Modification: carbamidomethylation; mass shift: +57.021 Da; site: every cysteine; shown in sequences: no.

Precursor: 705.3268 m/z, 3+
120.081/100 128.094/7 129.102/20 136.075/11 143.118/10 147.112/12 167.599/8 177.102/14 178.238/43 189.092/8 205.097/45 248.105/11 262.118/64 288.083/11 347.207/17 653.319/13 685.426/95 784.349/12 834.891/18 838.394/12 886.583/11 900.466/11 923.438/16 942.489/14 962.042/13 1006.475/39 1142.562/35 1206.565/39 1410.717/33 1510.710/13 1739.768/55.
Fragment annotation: y1 (147.11), y10 (1006.48), y12 (1206.57), y13++ (653.32), y17 (1739.77), b2 (205.10), b3 (262.12), y1-H2O (129.10), y12-CH4SO (1142.56), a2 (177.10), int(GDD) (288.08), imm(F) (120.08)
Top candidate: FGGLGDDFVAEGHFGGGM[Oxidation]LSK
Assignment confidence: 0.90
Not ruled out: -
Mods: oxidation on M18; Molecular formula: C94H136N24O30S; Monoisotopic mass: 2112.9575 Da; Precursor error: +0.5 ppm; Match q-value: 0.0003; Organism: Trichoplusia ni; Observed mass: 2112.959 Da

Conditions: Organisms in this study: Spodoptera frugiperda and Trichoplusia ni. Peptides were produced with trypsin as the protease. Fragment peaks have been charge-reduced to 1+ wherever their charge could be determined.